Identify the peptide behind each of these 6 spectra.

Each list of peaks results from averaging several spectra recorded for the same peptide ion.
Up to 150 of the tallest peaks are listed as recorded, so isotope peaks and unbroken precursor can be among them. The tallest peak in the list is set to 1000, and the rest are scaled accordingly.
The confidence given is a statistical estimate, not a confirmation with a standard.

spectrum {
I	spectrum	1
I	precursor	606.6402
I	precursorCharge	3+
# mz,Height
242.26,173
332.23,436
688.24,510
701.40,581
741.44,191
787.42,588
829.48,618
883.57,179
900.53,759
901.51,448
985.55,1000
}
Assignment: EM[Oxidation]N[Deamidated]GSLGVLAQQLQNAK
Conf.: high, 90%
Monoisotopic mass: 1816.8989 Da
Matched intensity: 64%
Residues whose order the peaks leave open: E1-L9, Q12-Q14, N15-K17
Interpreted peaks:
900.53  y8
829.48  y7
701.40  y6
688.24  b7-H2O
901.51  y8 iso1
332.23  y3
883.57  y8-NH3

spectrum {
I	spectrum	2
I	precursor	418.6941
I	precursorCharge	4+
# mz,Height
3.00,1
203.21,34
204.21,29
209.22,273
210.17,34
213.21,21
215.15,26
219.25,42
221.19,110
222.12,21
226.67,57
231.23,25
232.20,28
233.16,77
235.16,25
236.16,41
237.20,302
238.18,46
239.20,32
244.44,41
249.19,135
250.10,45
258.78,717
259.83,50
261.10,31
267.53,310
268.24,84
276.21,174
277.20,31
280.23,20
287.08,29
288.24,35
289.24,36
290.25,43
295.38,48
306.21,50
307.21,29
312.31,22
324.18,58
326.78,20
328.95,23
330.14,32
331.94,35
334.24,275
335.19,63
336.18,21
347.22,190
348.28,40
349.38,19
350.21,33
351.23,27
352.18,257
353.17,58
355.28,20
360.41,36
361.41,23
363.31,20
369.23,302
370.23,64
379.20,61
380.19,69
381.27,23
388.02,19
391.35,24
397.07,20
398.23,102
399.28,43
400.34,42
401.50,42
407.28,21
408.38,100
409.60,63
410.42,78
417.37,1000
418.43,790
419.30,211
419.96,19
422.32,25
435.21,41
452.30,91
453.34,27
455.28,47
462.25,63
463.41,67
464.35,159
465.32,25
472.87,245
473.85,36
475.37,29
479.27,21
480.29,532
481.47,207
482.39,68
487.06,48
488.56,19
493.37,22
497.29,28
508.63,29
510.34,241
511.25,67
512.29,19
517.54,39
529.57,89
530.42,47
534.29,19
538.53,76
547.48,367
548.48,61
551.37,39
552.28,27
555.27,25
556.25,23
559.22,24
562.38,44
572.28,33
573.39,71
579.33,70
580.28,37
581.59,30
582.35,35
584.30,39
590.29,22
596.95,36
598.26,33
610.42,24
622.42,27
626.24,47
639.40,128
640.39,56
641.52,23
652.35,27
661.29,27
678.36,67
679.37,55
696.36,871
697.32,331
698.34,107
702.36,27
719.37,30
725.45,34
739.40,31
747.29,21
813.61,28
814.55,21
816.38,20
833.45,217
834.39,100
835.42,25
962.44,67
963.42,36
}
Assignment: HVDQVMEHGEYATR
Conf.: very high, 99%
Monoisotopic mass: 1670.7471 Da
Matched intensity: 41%
Residues whose order the peaks leave open: H1-V2, T13-R14
Interpreted peaks:
696.36  y6
480.29  b4
547.48  y9 2+
697.32  y6 iso1
237.20  b2
334.24  b3-H2O
209.22  a2
352.18  b3
472.87  y8-H2O 2+
510.34  y4
833.45  y7
481.47  b4 iso1
347.22  y3
276.21  y2
639.40  y5
398.23  y10 3+
408.38  y7-H2O 2+
834.39  y7 iso1
452.30  a4
538.53  y9-H2O 2+
579.33  b5
962.44  y8
511.25  y4 iso1
324.18  a3
353.17  b3 iso1
640.39  y5 iso1
963.42  y8 iso1

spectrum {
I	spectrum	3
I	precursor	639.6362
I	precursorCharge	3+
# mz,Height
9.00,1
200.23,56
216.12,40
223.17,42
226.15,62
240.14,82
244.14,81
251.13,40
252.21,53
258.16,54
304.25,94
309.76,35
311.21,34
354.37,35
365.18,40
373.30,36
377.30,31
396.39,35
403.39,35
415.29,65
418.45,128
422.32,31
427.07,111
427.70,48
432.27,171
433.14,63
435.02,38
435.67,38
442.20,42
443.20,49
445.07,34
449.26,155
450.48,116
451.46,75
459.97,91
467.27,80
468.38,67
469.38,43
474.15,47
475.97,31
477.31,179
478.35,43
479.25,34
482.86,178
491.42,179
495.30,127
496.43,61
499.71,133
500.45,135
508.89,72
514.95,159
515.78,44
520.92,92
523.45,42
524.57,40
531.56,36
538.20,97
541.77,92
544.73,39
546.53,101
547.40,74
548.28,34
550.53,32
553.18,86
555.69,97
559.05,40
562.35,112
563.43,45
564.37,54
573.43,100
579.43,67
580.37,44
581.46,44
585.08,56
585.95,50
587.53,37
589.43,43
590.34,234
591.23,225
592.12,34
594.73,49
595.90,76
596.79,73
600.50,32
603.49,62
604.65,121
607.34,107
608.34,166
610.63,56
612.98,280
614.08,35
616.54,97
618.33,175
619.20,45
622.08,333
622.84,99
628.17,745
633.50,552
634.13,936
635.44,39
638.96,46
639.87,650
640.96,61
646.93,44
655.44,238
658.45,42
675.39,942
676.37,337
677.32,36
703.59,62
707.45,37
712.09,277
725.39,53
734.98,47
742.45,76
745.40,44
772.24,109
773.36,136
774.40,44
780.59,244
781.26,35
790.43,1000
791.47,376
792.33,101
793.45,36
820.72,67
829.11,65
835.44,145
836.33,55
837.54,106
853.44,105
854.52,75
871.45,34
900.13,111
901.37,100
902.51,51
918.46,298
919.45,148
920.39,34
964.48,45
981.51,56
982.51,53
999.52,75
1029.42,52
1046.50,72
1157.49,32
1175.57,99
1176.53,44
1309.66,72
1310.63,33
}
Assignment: ENNHL[Label:13C(6)]KEQQN[Deamidated]GWQER
Conf.: very high, 99%
Monoisotopic mass: 1915.8868 Da
Matched intensity: 43%
Residues whose order the peaks leave open: E1-N2, L5-K6, E14-R15
Interpreted peaks:
790.43  y6
675.39  y5
633.50  prec-H2O 3+
791.47  y6 iso1
676.37  y5 iso1
622.08  b10 2+
918.46  y7
612.98  b10-H2O 2+
712.09  y11 2+
780.59  y12 2+
491.42  b8-H2O 2+
477.31  b4-H2O
618.33  y4
432.27  y3
919.45  y7 iso1
773.36  y6-NH3
500.45  b8 2+
495.30  b4
837.54  y13 2+
853.44  b7-H2O
1175.57  y9
304.25  y2
520.92  y12 3+
459.97  y7 2+
244.14  b2
742.45  b6
999.52  b8
1046.50  y8
433.14  y3 iso1
226.15  b2-H2O
981.51  b8-H2O
564.37  b9 2+
725.39  b6-NH3
619.20  y4 iso1
774.40  y6-NH3 iso1
1176.53  y9 iso1
478.35  b4-H2O iso1
216.12  a2
871.45  b7

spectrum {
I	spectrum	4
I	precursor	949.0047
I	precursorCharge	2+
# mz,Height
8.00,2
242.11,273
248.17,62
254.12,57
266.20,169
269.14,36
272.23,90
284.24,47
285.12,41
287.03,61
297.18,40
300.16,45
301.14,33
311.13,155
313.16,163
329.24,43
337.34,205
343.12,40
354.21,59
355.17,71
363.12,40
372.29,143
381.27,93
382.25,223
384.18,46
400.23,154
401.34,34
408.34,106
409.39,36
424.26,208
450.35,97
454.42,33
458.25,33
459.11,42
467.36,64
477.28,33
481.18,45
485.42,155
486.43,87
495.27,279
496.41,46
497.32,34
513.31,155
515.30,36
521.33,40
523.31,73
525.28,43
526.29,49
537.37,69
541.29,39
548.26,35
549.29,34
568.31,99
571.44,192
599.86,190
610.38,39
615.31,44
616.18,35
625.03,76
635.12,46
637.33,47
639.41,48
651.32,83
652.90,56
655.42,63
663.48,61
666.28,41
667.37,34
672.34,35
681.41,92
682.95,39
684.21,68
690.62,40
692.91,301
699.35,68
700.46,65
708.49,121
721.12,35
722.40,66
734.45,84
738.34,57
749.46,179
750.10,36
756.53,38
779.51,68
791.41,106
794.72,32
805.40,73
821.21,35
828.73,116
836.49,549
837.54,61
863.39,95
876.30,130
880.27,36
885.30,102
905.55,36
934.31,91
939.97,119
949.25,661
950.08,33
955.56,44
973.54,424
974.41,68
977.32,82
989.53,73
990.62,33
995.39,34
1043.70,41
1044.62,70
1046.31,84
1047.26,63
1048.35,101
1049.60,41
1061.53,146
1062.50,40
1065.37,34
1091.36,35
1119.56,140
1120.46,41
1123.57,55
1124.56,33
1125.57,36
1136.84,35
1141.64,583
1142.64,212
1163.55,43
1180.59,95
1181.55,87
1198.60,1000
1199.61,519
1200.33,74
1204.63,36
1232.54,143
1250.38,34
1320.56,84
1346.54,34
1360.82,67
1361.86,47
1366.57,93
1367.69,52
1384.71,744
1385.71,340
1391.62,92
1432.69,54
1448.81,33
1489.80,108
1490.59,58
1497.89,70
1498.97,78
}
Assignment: AGIASLWGPAHGGANEAAL[Label:13C(6)]K
Conf.: very high, 99%
Monoisotopic mass: 1895.9949 Da
Matched intensity: 58%
Residues whose order the peaks leave open: A1-G2, P9-A10, L19-K20
Interpreted peaks:
1198.60  y13
1384.71  y14
1141.64  y12
836.49  y9
1199.61  y13 iso1
973.54  y10
1385.71  y14 iso1
692.91  y14 2+
495.27  b6-H2O
242.11  b3
382.25  b5-H2O
1142.64  y12 iso1
337.34  y3
571.44  y12 2+
599.86  y13 2+
749.46  y15 2+
266.20  y2
313.16  b4
513.31  b6
400.23  b5
1061.53  b11
372.29  a5
939.97  prec-H2O 2+
828.73  y17 2+
1489.80  b16
408.34  y4
885.30  y18 2+
1180.59  y13-H2O
681.41  b7-H2O
1181.55  y13-H2O iso1
651.32  y6
1498.97  y15 iso1
1497.89  y15
537.37  y5
779.51  y8
974.41  y10 iso1
699.35  b7
1360.82  b15
722.40  y7
248.17  y2-H2O
837.54  y9 iso1
738.34  b8-H2O
1123.57  y12-H2O
1361.86  b15 iso1
496.41  b6-H2O iso1
955.56  y10-H2O
1062.50  b11 iso1
756.53  b8
409.39  y4 iso1
401.34  b5 iso1

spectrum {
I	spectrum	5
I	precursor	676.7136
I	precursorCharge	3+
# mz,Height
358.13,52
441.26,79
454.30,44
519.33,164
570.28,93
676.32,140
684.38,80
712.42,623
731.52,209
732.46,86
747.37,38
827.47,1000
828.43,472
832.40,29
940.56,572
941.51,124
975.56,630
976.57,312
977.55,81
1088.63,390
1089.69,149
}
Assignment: GKDVL[Label:13C(6)]IVEDIIDSGNTL[Label:13C(6)]SK
Conf.: high, 90%
Monoisotopic mass: 2027.1189 Da
Matched intensity: 87%
Residues whose order the peaks leave open: G1-L5, I6-V7, E8-D9, S13-N15, T16-K19
Interpreted peaks:
827.47  y8
975.56  b9
712.42  y7
940.56  y9
828.43  y8 iso1
1088.63  b10
976.57  b9 iso1
731.52  b7
519.33  b5
1089.69  b10 iso1
732.46  b7 iso1
454.30  y4
747.37  y14-NH3 2+

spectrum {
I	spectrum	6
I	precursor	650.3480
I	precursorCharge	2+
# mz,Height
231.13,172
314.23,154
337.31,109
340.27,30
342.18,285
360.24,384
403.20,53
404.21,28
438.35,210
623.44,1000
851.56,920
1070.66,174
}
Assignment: ETFADIGQTL[Label:13C(6)]AK
Conf.: high, 90%
Monoisotopic mass: 1298.6814 Da
Matched intensity: 79%
Residues whose order the peaks leave open: E1-T2, F3-A4, D5-I6, G7-Q8, L10-K12
Interpreted peaks:
623.44  y6
851.56  y8
360.24  b3-H2O
438.35  y4
231.13  b2
337.31  y3

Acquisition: Origin (species): Escherichia coli. Fragmentation was done with HCD. Fragment m/z values are accurate only to about 0.5.